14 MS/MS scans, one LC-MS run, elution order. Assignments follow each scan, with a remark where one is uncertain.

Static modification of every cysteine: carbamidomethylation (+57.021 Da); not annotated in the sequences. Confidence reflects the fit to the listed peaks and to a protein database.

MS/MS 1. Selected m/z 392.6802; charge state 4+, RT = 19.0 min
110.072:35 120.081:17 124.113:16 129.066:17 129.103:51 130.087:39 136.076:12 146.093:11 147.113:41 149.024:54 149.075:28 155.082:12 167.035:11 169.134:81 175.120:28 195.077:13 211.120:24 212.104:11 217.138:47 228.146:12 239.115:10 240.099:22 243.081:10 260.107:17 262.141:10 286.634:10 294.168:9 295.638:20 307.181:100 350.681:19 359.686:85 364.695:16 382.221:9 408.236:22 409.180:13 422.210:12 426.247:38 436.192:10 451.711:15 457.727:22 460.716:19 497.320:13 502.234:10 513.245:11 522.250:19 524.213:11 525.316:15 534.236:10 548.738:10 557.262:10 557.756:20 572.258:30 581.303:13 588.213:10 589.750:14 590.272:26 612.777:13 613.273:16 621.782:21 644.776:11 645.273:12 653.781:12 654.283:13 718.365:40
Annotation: 147.11 y1 +K | 262.14 y2 +D | 581.30 y4 +RY | 718.37 y5 +H | 359.69 y5++ | 460.72 y7++ +SD | 534.24 y8++ +M[Oxidation] | 572.26 b9++ | 653.78 b10++ +Y | 436.19 b10+++ | 129.10 y1-H2O | 130.09 y1-NH3 | 350.68 y5-H2O++ | 451.71 y7-H2O++ | 502.23 y8-CH4SO++ | 589.75 y9-NH3++ | 644.78 b10-H2O++ | 645.27 b10-NH3++ | 217.14 a2 | 110.07 H immonium | 136.08 Y immonium | 654.28 b10++ iso1
What it could be: {"IMQQM[Oxidation]SDHRYDK": "good, 95%"}
Molecular formula: C64H102N20O22S2
Monoisotopic mass: 1566.6919 Da

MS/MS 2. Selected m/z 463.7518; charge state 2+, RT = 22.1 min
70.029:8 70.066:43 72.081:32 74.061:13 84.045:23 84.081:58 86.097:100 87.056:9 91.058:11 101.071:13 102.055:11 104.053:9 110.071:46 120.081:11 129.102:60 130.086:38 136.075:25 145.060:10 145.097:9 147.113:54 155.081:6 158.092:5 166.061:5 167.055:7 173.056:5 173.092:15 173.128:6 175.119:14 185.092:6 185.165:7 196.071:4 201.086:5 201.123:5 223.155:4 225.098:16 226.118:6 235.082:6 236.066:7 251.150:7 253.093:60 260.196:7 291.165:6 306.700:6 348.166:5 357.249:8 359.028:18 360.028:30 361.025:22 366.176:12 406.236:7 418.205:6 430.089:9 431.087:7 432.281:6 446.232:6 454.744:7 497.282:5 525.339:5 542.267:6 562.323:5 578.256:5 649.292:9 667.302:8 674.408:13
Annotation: 147.11 y1 +K | 260.20 y2 +I | 432.28 y4 +TA | 674.41 y6 +LE | 406.24 y7++ +H | 253.09 b2 +DH | 366.18 b3 +L | 667.30 b6 +ETA | 129.10 y1-H2O | 130.09 y1-NH3 | 235.08 b2-H2O | 348.17 b3-H2O | 578.26 b5-H2O | 649.29 b6-H2O | 225.10 a2 | 454.74 precursor-H2O++ | 145.10 int. TA-CO | 155.08 int. TA-H2O | 173.09 int. TA | 223.16 int. HL-CO | 251.15 int. HL | 74.06 T immonium | 84.05 E-H2O immonium | 84.08 K-NH3 immonium | 86.10 L/I immonium | 102.06 E immonium | 110.07 H immonium
What it could be: {"DHLETAIK": "firm, 99%"}
Molecular formula: C40H67N11O14
Monoisotopic mass: 925.4869 Da

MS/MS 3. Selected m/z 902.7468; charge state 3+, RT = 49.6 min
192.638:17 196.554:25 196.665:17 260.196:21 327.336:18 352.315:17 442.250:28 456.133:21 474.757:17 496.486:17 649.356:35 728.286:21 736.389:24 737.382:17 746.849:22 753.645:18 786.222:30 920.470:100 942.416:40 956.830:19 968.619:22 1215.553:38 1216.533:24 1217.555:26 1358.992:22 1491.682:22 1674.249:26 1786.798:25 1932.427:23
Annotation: 260.20 y2 +LK | 649.36 y5 +PYE | 736.39 y6 +S | 920.47 y8 +PS | 1491.68 y14 | 942.42 b8 | 1215.55 b11 +VSS | 1786.80 b17
What it could be: {"KTEPDQDQVSSPSGDTNPSSPYELK": "good, 90%"}
Molecular formula: C113H176N30O47
Monoisotopic mass: 2705.2304 Da

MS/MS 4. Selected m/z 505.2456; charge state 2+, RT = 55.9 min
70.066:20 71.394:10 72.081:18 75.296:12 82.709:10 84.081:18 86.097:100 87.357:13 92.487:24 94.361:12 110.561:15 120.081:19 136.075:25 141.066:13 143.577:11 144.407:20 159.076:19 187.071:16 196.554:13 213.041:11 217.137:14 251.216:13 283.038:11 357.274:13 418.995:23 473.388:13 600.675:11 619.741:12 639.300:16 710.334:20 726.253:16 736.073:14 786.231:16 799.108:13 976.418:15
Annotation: 639.30 y5 | 710.33 y6 +A | 187.07 b2 +AD | 159.08 a2 | 84.08 K-NH3 immonium | 86.10 L/I immonium | 120.08 F immonium
What it could be: {"ADLAEEFSK": "good, 90%"}
Molecular formula: C44H68N10O17
Monoisotopic mass: 1008.4764 Da

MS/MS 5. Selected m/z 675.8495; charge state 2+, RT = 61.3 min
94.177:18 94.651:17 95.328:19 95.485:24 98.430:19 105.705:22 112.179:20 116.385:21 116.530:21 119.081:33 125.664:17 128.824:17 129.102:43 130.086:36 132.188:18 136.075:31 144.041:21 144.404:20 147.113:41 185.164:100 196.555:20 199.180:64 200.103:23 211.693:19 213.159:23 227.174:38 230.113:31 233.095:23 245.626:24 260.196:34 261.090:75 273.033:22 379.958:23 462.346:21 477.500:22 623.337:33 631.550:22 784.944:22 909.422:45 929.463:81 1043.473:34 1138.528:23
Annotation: 147.11 y1 +K | 260.20 y2 +I | 623.34 y5 +TFD | 909.42 y8 +NGD | 1138.53 y10 +TQ | 213.16 b2 +VI | 129.10 y1-H2O | 130.09 y1-NH3 | 185.16 a2
What it could be: {"VITQNGDTFDIK": "good, 90%"}
Molecular formula: C59H95N15O21
Monoisotopic mass: 1349.6827 Da

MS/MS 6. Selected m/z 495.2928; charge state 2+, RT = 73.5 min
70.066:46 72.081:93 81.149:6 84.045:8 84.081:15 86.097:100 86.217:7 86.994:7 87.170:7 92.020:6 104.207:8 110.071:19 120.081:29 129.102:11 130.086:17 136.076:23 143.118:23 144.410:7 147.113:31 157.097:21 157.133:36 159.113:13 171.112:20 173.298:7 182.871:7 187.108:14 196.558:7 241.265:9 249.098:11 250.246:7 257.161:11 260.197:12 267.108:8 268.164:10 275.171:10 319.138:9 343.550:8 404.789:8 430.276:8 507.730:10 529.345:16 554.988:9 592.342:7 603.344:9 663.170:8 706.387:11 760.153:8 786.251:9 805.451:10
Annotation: 147.11 y1 +K | 275.17 y2 +Q | 268.16 y4++ +FL | 592.34 y5 +G | 706.39 y6 +N | 171.11 b2 +VA | 129.10 y1-H2O | 130.09 y1-NH3 | 257.16 y2-H2O | 143.12 a2 | 319.14 int. NGF | 72.08 V immonium | 84.05 Q-NH3 immonium | 84.08 K-NH3 immonium | 86.10 L/I immonium | 120.08 F immonium
What it could be: {"VALNGFLQK": "firm, 99%"}
Molecular formula: C46H76N12O12
Monoisotopic mass: 988.5706 Da

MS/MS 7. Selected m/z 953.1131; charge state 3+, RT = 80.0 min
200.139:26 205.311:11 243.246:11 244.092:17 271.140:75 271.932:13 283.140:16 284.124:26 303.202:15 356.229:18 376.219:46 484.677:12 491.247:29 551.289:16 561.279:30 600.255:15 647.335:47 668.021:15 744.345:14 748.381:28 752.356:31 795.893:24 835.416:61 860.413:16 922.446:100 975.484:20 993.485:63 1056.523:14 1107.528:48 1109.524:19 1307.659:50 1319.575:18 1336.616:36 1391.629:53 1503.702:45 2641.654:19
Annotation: 376.22 y4 | 491.25 y5 +D | 647.34 y7 +GV | 748.38 y8 +T | 835.42 y9 +S | 922.45 y10 +S | 993.49 y11 +A | 1107.53 y12 +N | 1503.70 y16 | 752.36 y16++ | 271.14 b3 +GVN | 975.48 b11 | 200.14 y2-H2O | 551.29 b7-H2O | 1336.62 b14-H2O | 283.14 int. PAN
What it could be: {"GVNIGGAGSYVYDTPANNNASSTGVDSAAK": "good, 90%"}
Molecular formula: C119H185N35O47
Monoisotopic mass: 2856.3162 Da

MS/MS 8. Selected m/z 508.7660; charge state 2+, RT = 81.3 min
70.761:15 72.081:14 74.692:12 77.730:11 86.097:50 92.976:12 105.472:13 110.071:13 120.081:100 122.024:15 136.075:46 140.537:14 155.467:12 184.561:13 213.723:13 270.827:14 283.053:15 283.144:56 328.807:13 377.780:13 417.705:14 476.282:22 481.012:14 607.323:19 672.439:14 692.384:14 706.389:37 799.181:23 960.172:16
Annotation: 476.28 y4 | 607.32 y5 +M | 706.39 y6 +V | 283.14 a2 | 72.08 V immonium | 86.10 L/I immonium | 120.08 F immonium | 136.08 Y immonium
What it could be: {"FYVMTSLR": "good, 90%"}
Molecular formula: C47H73N11O12S
Monoisotopic mass: 1015.5161 Da

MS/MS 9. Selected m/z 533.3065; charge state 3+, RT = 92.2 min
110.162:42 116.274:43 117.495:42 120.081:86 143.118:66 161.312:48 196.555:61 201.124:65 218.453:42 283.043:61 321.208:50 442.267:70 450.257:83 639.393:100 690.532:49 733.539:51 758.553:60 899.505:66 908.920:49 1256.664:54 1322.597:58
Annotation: 639.39 y5 | 899.51 y7 +PY | 450.26 y7++ | 143.12 a2 | 442.27 int. QIVT
What it could be: {"GIQIVTSPYTIHLR": "tentative, 60%", "anything else": "tentative, 40%"}

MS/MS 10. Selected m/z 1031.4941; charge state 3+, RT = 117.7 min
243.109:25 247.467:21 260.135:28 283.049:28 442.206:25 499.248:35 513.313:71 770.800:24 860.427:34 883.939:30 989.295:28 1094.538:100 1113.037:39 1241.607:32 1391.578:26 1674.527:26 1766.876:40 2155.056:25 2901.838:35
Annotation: 513.31 y4 | 860.43 y7 +SME | 499.25 y8++ +H | 1094.54 y9 +P | 1241.61 y10 +F | 243.11 b3 +AGN | 442.21 b5 +QA
What it could be: {"AGNQAQADITLDEGPLEQFPHSMEPQLR": "good, 90%"}
Molecular formula: C132H206N38O46S
Monoisotopic mass: 3091.4669 Da

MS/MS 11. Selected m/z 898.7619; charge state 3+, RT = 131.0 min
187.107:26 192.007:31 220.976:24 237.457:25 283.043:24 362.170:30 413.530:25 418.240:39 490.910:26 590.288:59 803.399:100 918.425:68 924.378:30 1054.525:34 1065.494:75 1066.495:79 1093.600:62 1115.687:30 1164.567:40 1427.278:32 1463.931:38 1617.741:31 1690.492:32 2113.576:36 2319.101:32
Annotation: 418.24 y4 | 590.29 y6 +GD | 803.40 y9 +GGV | 918.43 y10 +D | 1065.49 y11 +F | 1164.57 y12 +V | 1054.53 b10 | 362.17 int. DFV | 1066.50 y11 iso1
What it could be: {"AQALDRDGNLVDDFVFDGGVGDVGSR": "good, 90%"}
Molecular formula: C114H176N34O42
Monoisotopic mass: 2693.2681 Da

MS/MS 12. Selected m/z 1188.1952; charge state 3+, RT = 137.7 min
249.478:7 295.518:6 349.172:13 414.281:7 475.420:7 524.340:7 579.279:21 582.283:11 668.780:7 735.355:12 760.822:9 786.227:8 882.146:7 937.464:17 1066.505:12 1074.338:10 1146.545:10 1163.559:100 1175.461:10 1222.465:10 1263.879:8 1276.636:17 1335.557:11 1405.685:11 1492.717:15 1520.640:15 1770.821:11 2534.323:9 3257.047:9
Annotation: 349.17 y3 +DSK | 579.28 y5 +MV | 937.46 y9 | 1066.51 y10 +E | 1163.56 y11 +P | 582.28 y11++ | 1276.64 y12 +L | 1405.69 y13 +E | 1492.72 y14 +S | 1222.47 b11 | 1335.56 b12 +L | 1520.64 b15 +AGG
What it could be: {"LIDDYGGDDEELAGGMAAGGYSELPEGTSIMVDSK": "good, 90%"}
Molecular formula: C150H232N36O60S2
Monoisotopic mass: 3561.5651 Da

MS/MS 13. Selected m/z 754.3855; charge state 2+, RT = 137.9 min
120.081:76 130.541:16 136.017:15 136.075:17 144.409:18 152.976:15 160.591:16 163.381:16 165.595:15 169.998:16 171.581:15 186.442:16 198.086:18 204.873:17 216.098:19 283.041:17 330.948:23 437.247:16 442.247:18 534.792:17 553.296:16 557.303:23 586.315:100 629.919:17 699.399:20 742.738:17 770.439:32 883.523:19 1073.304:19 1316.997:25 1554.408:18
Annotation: 586.32 y5 | 699.40 y6 +L | 770.44 y7 +A | 883.52 y8 +I | 216.10 b2 +NT | 198.09 b2-H2O | 120.08 F immonium
What it could be: {"NTFMMIALPNLDK": "good, 90%"}
Molecular formula: C67H110N16O19S2
Monoisotopic mass: 1506.7575 Da

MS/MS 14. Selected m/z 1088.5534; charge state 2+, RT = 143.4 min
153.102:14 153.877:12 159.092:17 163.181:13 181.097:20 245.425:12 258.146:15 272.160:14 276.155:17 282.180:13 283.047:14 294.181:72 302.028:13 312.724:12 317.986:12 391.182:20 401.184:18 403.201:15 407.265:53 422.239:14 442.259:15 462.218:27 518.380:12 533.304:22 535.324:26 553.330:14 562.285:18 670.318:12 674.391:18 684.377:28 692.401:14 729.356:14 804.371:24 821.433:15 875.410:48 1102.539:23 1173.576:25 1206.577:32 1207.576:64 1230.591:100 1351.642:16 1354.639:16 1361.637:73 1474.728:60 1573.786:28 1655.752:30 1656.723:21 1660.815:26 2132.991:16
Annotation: 276.16 y2 +EK | 391.18 y3 +D | 462.22 y4 +A | 804.37 y7 +NEV | 875.41 y8 +A | 1102.54 y10 +NI | 1173.58 y11 +A | 1230.59 y12 +G | 1361.64 y13 +M | 1474.73 y14 +L | 1573.79 y15 +V | 1660.82 y16 +S | 258.15 y2-H2O | 729.36 y14-NH3++ | 153.10 b2-H2O | 684.38 b7-H2O | 272.16 int. GIT | 403.20 int. GITM
What it could be: {"LGITMSVLMGANIANEVADEK": "firm, 99%"}
Molecular formula: C92H158N24O32S2
Monoisotopic mass: 2175.0915 Da

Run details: Biological source: Sparus aurata. Experimental condition: material: liver; trial: overcrowding; time: 54 days. The sample was digested using trypsin. These spectra were measured on Q Exactive.